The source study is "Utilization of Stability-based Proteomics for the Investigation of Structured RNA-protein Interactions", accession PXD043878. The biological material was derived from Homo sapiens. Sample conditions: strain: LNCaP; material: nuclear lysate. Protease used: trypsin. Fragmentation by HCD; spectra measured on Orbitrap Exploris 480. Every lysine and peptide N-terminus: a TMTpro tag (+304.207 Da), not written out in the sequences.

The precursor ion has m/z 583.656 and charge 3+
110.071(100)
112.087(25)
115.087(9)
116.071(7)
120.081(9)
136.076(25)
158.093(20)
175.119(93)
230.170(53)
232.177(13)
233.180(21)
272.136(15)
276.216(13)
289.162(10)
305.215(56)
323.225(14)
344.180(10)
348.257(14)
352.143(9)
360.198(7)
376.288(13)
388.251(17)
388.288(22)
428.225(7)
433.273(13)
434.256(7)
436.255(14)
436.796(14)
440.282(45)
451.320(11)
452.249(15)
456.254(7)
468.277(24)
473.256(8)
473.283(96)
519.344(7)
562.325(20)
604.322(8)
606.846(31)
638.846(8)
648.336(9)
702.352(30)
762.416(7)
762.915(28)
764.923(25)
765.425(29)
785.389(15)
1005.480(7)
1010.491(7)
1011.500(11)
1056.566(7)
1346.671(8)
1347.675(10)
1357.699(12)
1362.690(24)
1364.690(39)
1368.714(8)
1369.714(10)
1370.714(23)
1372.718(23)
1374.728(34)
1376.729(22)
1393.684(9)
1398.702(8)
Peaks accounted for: 175.119 y1; 289.162 y2; 360.198 y3; 473.283 y4; 702.352 y7; 468.277 b1; 638.846 b6(2+); 158.093 y1-NH3; 272.136 y2-NH3; 456.254 y4-NH3; 785.389 y8-CH4SO; 440.282 a1; 562.325 precursor-CH4SO(3+); 112.087 immonium R-NH3; 136.076 immonium Y; 305.215 intact tag
Candidate sequences:
1. YKM(ox)GGDIANR 0.99
PTMs: oxidation on M3; Formula: C63[13C]14H127N17[15N]4O22S; Monoisotopic mass: 1747.9536 Da; Matched intensity: 38%; Backbone bonds with an ion: 6 of 9; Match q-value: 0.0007; Observed mass: 1747.946 Da; Residues whose order the peaks leave open: K2-M3, G4-D6